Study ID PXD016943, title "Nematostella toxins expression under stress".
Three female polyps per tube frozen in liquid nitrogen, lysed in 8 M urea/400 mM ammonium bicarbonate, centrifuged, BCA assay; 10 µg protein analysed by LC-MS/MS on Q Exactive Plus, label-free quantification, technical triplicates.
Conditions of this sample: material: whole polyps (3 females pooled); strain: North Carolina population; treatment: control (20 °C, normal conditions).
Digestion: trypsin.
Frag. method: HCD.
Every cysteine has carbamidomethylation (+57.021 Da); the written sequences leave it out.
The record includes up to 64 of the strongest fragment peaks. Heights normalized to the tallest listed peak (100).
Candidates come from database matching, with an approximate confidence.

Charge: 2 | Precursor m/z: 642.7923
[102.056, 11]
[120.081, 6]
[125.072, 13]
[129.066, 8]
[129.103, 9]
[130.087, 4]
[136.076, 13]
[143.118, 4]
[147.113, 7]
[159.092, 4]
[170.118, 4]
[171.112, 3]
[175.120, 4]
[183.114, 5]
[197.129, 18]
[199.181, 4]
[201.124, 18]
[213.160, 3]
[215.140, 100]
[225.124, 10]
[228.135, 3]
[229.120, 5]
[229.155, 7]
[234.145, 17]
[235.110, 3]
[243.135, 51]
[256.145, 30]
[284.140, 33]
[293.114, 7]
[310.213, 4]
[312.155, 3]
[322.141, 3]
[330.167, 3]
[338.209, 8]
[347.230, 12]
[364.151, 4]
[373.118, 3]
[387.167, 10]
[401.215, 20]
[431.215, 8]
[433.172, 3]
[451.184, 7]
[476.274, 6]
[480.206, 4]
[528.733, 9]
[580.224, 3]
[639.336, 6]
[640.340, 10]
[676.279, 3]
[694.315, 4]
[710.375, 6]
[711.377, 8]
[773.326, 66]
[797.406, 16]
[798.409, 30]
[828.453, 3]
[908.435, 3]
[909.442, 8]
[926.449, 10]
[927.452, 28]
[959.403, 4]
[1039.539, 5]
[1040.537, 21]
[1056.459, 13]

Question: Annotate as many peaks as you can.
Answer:
175.120	y1+ +R
401.215	y3+ +PE
676.279	y5+ +CD
773.326	y6+ +P
387.167	y6++
959.403	y7+ +W
480.206	y7++
1056.459	y8+ +P
528.733	y8++
229.120	b2+ +EV
102.056	a1+
201.124	a2+
373.118	internal PCD
159.092	immonium W

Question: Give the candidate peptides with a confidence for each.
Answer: EVPWPCDPER
Estimated probability: 99%

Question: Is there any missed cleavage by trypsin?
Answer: None present.